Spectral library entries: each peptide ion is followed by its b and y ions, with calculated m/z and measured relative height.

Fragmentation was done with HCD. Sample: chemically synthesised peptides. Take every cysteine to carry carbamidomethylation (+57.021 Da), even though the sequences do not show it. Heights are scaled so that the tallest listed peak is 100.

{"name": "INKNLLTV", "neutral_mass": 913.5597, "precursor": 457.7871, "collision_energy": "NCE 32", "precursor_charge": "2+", "ions": [[118.086,35,"y1"],[219.134,100,"y2"],[228.134,23,"b2"],[292.182,2,"b5++"],[332.218,2,"y3"],[356.229,19,"b3"],[399.248,3,"b7++"],[470.272,28,"b4"],[583.356,50,"b5"],[687.440,16,"y6"],[696.440,15,"b6"],[797.488,3,"b7"],[801.483,19,"y7"]]}

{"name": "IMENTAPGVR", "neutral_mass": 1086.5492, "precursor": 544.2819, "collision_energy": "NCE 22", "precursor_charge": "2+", "ions": [[175.119,4,"y1"],[245.132,57,"b2"],[331.209,3,"y3"],[374.174,18,"b3"],[422.220,15,"y8++"],[428.262,62,"y4"],[487.740,27,"y9++"],[499.299,30,"y5"],[589.265,8,"b5"],[600.346,20,"y6"],[660.302,12,"b6"],[714.389,37,"y7"],[843.432,100,"y8"],[913.445,1,"b9"],[974.472,14,"y9"]]}

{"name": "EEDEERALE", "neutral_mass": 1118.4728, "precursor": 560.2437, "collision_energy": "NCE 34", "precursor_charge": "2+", "ions": [[148.060,78,"y1"],[259.092,20,"b2"],[261.145,22,"y2"],[488.283,30,"y4"],[617.325,60,"y5"],[746.368,34,"y6"],[859.343,13,"b7"],[861.395,100,"y7"],[972.427,26,"b8"]]}

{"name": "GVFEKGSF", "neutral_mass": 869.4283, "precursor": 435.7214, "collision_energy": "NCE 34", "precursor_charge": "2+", "ions": [[157.097,33,"b2"],[166.086,26,"y1"],[253.118,7,"y2"],[304.166,4,"b3"],[357.676,12,"y6++"],[438.235,100,"y4"],[567.277,49,"y5"],[705.357,2,"b7"],[714.346,50,"y6"]]}

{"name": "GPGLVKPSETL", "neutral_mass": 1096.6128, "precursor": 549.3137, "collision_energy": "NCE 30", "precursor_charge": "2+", "ions": [[132.102,53,"y1"],[155.081,44,"b2"],[212.103,62,"b3"],[233.150,80,"y2"],[325.187,47,"b4"],[362.192,2,"y3"],[424.255,53,"b5"],[433.243,4,"b9++"],[483.766,16,"b10++"],[520.803,28,"y10++"],[546.277,68,"y5"],[552.350,11,"b6"],[674.372,62,"y6"],[736.435,7,"b8"],[773.440,100,"y7"],[865.478,79,"b9"],[886.524,13,"y8"],[943.546,57,"y9"],[966.525,48,"b10"]]}